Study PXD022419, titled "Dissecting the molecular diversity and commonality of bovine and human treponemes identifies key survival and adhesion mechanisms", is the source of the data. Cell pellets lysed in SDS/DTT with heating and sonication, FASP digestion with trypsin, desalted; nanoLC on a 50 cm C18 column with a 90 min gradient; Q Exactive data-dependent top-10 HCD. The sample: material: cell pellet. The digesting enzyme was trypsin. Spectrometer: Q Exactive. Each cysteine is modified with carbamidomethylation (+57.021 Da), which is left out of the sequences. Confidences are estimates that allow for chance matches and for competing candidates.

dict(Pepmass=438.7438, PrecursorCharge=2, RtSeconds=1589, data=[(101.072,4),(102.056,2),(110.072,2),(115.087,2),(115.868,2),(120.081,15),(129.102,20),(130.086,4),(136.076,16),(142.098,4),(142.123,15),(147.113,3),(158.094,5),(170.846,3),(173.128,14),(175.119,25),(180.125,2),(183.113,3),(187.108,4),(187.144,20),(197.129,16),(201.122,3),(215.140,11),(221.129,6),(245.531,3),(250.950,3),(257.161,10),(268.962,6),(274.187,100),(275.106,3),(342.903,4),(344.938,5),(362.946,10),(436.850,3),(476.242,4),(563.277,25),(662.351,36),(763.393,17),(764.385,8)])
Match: ITVSSDVR (very strong, 99%)
PTMs: none | Calculated monoisotopic mass: 875.4712 Da | Precursor error: +2.1 ppm | Matched intensity: 67% | Bond coverage: 6 of 7 | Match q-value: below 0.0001 | Source protein: Band 7 domain-containing protein (FUT82_07710, A0A0B7H018)
Matched peaks: y1 +R at 175.119 | y2 +V at 274.187 | y4 +SD at 476.242 | y5 +S at 563.277 | y6 +V at 662.351 | y7 +T at 763.393 | b2 +IT at 215.140 | y1-NH3 at 158.094 | y2-NH3 at 257.161 | b2-H2O at 197.129 | a2 at 187.144 | internal-TV-CO at 173.128 | internal-TV-H2O at 183.113 | internal-VS at 187.108 | internal-TV at 201.122